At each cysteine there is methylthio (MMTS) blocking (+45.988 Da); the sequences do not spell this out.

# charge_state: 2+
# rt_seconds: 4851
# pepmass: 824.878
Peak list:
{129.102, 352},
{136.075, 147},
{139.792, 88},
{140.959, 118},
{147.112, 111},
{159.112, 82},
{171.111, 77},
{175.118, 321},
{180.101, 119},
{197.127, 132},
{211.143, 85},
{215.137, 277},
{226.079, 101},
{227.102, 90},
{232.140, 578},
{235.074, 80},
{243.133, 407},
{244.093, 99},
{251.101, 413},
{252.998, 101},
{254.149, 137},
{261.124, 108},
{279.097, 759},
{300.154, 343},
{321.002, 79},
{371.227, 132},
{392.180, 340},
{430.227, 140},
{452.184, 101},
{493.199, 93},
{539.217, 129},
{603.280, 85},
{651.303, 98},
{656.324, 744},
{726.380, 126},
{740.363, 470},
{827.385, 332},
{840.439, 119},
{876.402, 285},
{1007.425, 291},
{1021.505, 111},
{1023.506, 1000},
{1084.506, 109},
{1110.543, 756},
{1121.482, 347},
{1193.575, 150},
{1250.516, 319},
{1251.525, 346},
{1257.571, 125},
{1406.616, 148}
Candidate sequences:
1) IEGVENMNEDETLR (90%)
PTMs: none
Molecular formula: C66H109N19O28S
Calculated mass: 1647.7410 Da
Bonds covered: 6 of 13
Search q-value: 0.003
Neutral mass: 1647.741 Da
Order taken from the database: I1-E2, N6-M7, N8-L13
Annotation:
175.12: y1
876.40: y7
1121.48: y9
1250.52: y10
1406.62: y12
243.13: b2
300.15: b3
215.14: a2
1251.53: y10 M+1
Probable second peptide in the scan: DYIM(ox)SPVGNPEGPEK (2+), giving y1 147.11, b2 279.10, b3 392.18, y4 430.23, b4 539.22, y6 656.32, y8 827.39, y10 1023.51, y11 1110.54, y12 1257.57

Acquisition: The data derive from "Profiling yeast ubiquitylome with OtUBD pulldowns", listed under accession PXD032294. The material is from Saccharomyces cerevisiae. Conditions of this sample: material: whole cell lysate, affinity pulldown eluate; medium: YPD; time: mid-exponential phase. The protease used was trypsin. The experiment used Q Exactive as its mass spectrometer.